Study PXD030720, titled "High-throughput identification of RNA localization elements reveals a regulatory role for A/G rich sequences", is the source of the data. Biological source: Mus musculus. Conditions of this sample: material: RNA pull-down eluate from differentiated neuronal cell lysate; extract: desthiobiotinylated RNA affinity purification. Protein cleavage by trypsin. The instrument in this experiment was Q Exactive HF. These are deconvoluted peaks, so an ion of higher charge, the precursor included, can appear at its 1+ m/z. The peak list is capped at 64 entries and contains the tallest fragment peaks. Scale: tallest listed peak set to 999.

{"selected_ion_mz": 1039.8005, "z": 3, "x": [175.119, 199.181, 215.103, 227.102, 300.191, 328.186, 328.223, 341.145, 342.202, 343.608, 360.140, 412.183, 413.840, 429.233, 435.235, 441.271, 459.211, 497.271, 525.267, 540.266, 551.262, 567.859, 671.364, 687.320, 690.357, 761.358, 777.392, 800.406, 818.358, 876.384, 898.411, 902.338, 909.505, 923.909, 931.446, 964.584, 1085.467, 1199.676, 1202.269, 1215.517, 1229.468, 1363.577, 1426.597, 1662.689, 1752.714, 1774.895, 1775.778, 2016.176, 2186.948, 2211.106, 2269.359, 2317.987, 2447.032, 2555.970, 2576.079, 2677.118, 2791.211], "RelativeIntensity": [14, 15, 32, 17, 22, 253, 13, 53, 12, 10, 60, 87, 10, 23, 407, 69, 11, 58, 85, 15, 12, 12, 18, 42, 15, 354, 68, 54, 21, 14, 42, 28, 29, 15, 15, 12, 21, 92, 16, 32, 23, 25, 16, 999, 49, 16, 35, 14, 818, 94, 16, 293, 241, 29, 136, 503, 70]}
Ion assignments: {"y1": 175.119, "b2": 215.103, "internal PE": 227.102, "a3": 300.191, "b3": 328.186, "internal IIT": 328.223, "internal PEN": 341.145, "internal DII": 342.202, "internal TEE": 360.140, "internal PENA": 412.183, "y3": 435.235, "b4": 441.271, "internal PENAL": 525.267, "b6": 671.364, "y6": 761.358, "b7": 800.406, "y7": 876.384, "y16++": 923.909, "b8": 931.446, "y19-NH3++": 1085.467, "y21-NH3++": 1215.517, "y11": 1363.577, "y14": 1662.689, "y15": 1775.778, "y19": 2186.948, "y20": 2317.987, "y21": 2447.032, "y22": 2576.079, "y23": 2677.118}
Assignment: VDIITEEMPENALPSDEDDKDPNDPYR, high, 99%
Modifications: none
Theoretical neutral mass: 3116.3768 Da
Precursor error: +0.9 ppm
Intensity explained: 85%
Source protein: AP-3 complex subunit delta-1 (Ap3d1, O54774)
Protein positions: 770-796
Species: Mus musculus
Neutral mass: 3116.380 Da
Order not shown by the fragments: V1-D2, P9-N11, P14-D16, E17-K20, P22-D24, P25-Y26